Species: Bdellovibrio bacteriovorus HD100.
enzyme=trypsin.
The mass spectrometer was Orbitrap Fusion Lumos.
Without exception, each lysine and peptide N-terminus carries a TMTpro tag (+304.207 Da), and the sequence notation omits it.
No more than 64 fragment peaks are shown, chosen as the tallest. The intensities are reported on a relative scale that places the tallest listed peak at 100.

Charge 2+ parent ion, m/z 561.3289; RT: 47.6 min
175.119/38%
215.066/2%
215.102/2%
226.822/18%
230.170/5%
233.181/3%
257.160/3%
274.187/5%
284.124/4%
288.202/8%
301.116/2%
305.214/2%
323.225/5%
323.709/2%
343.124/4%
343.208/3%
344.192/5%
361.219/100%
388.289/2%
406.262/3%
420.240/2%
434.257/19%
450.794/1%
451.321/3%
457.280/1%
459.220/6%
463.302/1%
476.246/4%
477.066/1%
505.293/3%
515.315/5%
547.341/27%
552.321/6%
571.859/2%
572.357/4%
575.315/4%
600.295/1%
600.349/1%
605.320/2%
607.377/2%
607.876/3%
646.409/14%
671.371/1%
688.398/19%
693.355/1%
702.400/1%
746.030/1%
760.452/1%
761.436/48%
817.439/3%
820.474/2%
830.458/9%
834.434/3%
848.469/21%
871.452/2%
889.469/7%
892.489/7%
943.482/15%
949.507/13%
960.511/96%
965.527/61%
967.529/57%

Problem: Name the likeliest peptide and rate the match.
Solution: EIVDSVR [firm]

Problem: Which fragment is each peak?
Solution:
y1 +R: 175.119
y2 +V: 274.187
y3 +S: 361.219
y4 +D: 476.246
y5 +V: 575.315
y6 +I: 688.398
b1 +E: 434.257
b2 +I: 547.341
b3 +V: 646.409
b4 +D: 761.436
b5 +S: 848.469
y2-NH3: 257.160
y3-H2O: 343.208
y3-NH3: 344.192
y4-NH3: 459.220
y6-NH3: 671.371
b5-H2O: 830.458
a1: 406.262
a5: 820.474
parent-H2O²⁺: 552.321
int VD: 215.102
cleaved tag: 305.214

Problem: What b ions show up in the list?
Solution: b1, b2, b3, b4 and b5.

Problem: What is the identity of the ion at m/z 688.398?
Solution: At m/z 688.398: y6, corresponding to the last 6 residues (IVDSVR), charge 1+.